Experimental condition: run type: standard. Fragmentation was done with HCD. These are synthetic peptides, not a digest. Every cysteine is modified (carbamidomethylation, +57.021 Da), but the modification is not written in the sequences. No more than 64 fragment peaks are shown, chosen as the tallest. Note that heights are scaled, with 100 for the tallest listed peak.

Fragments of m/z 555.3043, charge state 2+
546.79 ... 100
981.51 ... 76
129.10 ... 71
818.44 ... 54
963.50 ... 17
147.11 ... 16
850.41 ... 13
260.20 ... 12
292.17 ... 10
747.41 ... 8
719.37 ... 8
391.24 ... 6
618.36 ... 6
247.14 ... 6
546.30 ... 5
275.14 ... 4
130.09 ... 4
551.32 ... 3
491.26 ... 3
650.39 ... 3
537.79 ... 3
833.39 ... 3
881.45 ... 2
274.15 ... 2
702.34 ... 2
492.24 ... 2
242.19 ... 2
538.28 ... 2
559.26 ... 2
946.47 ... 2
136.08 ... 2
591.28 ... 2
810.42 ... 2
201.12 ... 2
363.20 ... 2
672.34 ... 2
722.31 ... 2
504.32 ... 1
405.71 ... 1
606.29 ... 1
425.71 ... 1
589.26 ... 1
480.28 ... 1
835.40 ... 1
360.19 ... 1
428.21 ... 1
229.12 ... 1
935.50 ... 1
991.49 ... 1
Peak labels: y1-H2O = 129.10 | y1-NH3 = 130.09 | imm(Y) = 136.08 | y1 = 147.11 | y2-H2O = 242.19 | y2 = 260.20 | b2-H2O = 274.15 | b2-NH3 = 275.14 | b2 = 292.17 | b6 2+ = 360.19 | b3 = 363.20 | y3 = 391.24 | b7 2+ = 425.71 | int(AENI) = 428.21 | y8 2+ = 491.26 | b4 = 492.24 | y4 = 504.32 | precursor-H2O 2+ = 546.30 | precursor-NH3 2+ = 546.79 | b5-NH3 = 589.26 | b5 = 606.29 | y5 = 618.36 | b6-NH3 = 702.34 | b6 = 719.37 | y6 = 747.41 | y7 = 818.44 | b7-NH3 = 833.39 | b7 = 850.41 | a8 = 935.50 | b8-NH3 = 946.47 | b8 = 963.50 | y8 = 981.51
Top hit: KYAENIMLK (high)
Mods: none; Theoretical neutral mass: 1108.5951 Da; Precursor error: -0.9 ppm; Intensity explained: 93%; Order taken from the database: none